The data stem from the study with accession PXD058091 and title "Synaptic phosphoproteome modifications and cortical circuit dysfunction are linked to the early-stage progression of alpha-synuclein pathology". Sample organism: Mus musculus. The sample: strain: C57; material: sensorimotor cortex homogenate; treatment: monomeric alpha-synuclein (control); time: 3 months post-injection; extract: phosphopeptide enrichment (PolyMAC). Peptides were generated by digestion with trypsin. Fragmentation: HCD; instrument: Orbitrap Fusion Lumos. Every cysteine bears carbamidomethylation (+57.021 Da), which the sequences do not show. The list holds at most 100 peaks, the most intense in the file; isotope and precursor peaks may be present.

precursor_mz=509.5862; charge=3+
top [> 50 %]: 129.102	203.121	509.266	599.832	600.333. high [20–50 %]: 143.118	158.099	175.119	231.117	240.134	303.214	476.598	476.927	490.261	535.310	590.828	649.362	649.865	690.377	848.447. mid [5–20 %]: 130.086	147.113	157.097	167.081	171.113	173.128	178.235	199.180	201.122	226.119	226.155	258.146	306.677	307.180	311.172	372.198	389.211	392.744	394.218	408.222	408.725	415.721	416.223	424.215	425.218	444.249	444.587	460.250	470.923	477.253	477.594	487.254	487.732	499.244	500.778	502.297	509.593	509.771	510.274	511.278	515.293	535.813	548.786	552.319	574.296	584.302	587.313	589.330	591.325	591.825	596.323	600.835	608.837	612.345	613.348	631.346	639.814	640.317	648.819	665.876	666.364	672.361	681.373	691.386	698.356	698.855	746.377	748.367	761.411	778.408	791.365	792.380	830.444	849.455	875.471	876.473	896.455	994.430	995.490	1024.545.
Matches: {"MVEAVDRT[+79.9663]IEKR": "near certain"}
Modifications: phosphorylation on T8
Mass error: +2.9 ppm
Intensity explained: 35%
Backbone bonds with an ion: 7 of 11
Measured neutral mass: 1525.737 Da
Interpreted peaks:
| m/z | ion |
|---|---|
| 175.119 | y1 |
| 203.121 | a2 |
| 231.117 | b2 |
| 303.214 | y2 |
| 392.744 | y6-H3PO4^2 |
| 499.244 | y7^2 |
| 535.310 | y9-H3PO4^2 |
| 535.813 | y9-H3PO4^2 iso1 |
| 548.786 | y8^2 |
| 584.302 | y9^2 |
| 599.832 | y10-H3PO4^2 |
| 600.333 | y10-H3PO4^2 iso1 |
| 600.835 | y10-H3PO4^2 iso2 |
| 639.814 | y10-H2O^2 |
| 640.317 | y10-H2O^2 iso1 |
| 648.819 | y10^2 |
| 649.362 | y11-H3PO4^2 |
| 649.865 | y11-H3PO4^2 iso1 |
| 698.356 | y11^2 |
| 698.855 | y11^2 iso1 |
Likely co-fragmented peptide: GLSATVTGGQK (2+, m/z 509.78): y1 147.113, b2 171.113, b3 258.146, y5 490.261, y6 589.330, y7 690.377, y8 761.411, y9 848.447